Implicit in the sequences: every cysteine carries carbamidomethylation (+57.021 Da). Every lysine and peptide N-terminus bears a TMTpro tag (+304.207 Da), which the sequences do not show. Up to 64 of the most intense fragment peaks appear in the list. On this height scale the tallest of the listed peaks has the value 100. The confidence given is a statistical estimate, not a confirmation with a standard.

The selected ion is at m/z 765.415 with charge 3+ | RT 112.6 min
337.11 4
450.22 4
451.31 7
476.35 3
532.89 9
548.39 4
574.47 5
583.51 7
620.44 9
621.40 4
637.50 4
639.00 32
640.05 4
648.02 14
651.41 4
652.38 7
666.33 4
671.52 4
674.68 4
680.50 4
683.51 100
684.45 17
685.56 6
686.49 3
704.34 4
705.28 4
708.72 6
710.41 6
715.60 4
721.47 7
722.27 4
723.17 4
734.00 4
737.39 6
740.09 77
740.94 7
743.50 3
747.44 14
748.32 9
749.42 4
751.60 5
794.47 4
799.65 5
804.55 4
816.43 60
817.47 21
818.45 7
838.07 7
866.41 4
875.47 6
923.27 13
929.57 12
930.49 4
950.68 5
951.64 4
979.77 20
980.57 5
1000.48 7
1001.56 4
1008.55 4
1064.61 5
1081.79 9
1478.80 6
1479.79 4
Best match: IEQEFLTEALPVGLIGM(+15.99)N
Chance of being right: 0.90
Mods: oxidation on M17
Chemical formula: C97[13C]7H169N21[15N]2O32S
Calculated monoisotopic mass: 2293.2200 Da
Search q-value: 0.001
Protein: Ribonucleoside-diphosphate reductase subunit M2 B (RRM2B, Q7LG56)
Observed mass: 2293.223 Da
Specificity: one end was not made by the enzyme
Stretches of unproven order: I1-E4, F5-L6, T7-E8, P11-V12, G13-L14, G16-M17
Peak assignments:
ion	m/z
y3+	337.11
y4+	450.22
b6++	532.89
y6+	620.44
y6+ 13C	621.40
b8++	648.02
b9++	683.51
b10++	740.09
b4+	804.55
y8+	816.43
y8+ 13C	817.47
b12++	838.07
b14++	923.27
y9+	929.57
y9+ 13C	930.49
b15++	979.77
y10+	1000.48
y10+ 13C	1001.56
b6+	1064.61
b17++	1081.79
b10+	1478.80
b10+ 13C	1479.79

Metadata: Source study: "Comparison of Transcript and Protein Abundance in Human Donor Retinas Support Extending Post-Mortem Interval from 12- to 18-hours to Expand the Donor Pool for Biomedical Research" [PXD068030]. The material is from Homo sapiens. Retina punches were lysed in SDS/TEAB by bead beating and sonication, then S-Trap trypsin digested and TMTpro 16-plex labelled. The mixture was split into 20 online high-pH fractions, then run on low-pH 140-min RP LC on an Orbitrap Eclipse with SPS-MS3. Conditions of this sample: material: retina (macular punch inferior to fovea); mixed in multiplex: post-mortem interval 12 h and 18 h, 7 donors; fraction: high pH fraction 27% acetonitrile. Digestion was done with trypsin. The spectra come from Orbitrap Eclipse, and fragmentation was by CID. Expect fragment mass errors of up to 0.5 m/z.